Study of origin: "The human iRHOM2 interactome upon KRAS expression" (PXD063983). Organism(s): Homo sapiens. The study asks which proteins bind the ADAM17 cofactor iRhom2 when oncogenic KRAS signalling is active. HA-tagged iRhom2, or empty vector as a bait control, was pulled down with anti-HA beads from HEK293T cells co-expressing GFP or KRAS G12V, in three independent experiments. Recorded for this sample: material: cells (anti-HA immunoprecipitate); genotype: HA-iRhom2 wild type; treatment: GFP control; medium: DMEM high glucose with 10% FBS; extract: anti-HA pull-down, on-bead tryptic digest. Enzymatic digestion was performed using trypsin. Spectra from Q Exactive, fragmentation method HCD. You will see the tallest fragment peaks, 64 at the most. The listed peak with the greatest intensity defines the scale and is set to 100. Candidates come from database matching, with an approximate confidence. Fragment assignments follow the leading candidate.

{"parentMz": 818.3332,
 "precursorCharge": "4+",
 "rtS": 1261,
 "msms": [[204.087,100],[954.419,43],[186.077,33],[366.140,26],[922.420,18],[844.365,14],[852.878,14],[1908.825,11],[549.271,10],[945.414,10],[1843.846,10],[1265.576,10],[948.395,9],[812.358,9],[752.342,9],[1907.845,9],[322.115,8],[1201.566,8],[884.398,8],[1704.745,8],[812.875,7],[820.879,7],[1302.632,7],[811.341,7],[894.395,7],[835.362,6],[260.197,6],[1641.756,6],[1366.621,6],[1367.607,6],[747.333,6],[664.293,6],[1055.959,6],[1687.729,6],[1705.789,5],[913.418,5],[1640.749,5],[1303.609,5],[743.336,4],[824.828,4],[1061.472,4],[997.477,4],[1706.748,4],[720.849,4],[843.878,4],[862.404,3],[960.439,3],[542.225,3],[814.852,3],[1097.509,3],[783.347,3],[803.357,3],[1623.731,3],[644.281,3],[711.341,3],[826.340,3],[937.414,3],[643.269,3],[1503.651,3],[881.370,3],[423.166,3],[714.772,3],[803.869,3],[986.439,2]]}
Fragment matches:
186.077 HexNAc-H2O oxonium
204.087 HexNAc oxonium
260.197 y2
322.115 b3-NH3
366.140 HexHexNAc oxonium
423.166 b4-NH3
549.271 y4
644.281 b6
664.293 y5
714.772 b12-NH3++
743.336 y12-H2O++
747.333 y6-CH4SO
752.342 y12++
811.341 y6
812.358 Y4+++
852.878 Y0++
884.398 y7-CH4SO
948.395 y7
954.419 Y1++
997.477 y8-CH4SO
1055.959 Y2++
1061.472 y8
1201.566 y10-CH4SO
1265.576 y10
1366.621 y11
1503.651 y12
1704.745 Y0
1907.845 Y1
Sequences that fit:
- SNHTGFLHM[Oxidation]DC[Carbamidomethyl]EIK carrying about 1566 Da of N-glycan of unsettled composition [0.90]